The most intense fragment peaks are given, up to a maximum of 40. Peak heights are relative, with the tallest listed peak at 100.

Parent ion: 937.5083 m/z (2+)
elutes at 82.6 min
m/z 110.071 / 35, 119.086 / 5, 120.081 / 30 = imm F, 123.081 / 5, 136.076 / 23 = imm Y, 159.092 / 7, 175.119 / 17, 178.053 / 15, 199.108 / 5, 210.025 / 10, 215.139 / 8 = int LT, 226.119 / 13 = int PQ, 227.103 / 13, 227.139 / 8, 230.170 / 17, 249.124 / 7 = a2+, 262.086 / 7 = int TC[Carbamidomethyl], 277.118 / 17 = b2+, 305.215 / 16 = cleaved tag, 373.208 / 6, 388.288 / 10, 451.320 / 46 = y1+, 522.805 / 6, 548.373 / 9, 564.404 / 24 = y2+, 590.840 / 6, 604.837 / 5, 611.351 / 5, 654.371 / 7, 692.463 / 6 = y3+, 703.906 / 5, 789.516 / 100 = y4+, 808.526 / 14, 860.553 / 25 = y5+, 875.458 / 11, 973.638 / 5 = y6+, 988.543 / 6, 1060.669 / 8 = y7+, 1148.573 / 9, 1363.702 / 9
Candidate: FELTC[Carbamidomethyl]YSLAPQIK[TMTpro]
Estimated probability: 99%
Other contenders: nothing close
PTMs: carbamidomethylation on C5 and a TMTpro tag on K13
Monoisotopic mass: 1872.9980 Da
Matched intensity: 58%
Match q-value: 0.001
From protein: Argininosuccinate synthase (Ass1, P16460)
Location: 128-140
Taxon: Mus musculus
Neutral mass: 1873.002 Da
Order taken from the database: F1-E2, L3-Y6

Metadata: Species listed for the study: Acyrthosiphon pisum and Mus musculus. Sample conditions: material: tissue membrane protein fraction (pooled TMT mix of six tissues); tmt channels: kidney, heart, brain, liver, brown adipose tissue, white adipose tissue (2 replicates each), tissue mixture; extract: SDC-ACE enriched de-palmitoylated peptides; method: TMTpro labelling, high pH RP fractionation, Orbitrap Exploris 480, HCD; fraction: high pH fraction 04. Protease for the digest: trypsin. Acquired with HCD fragmentation.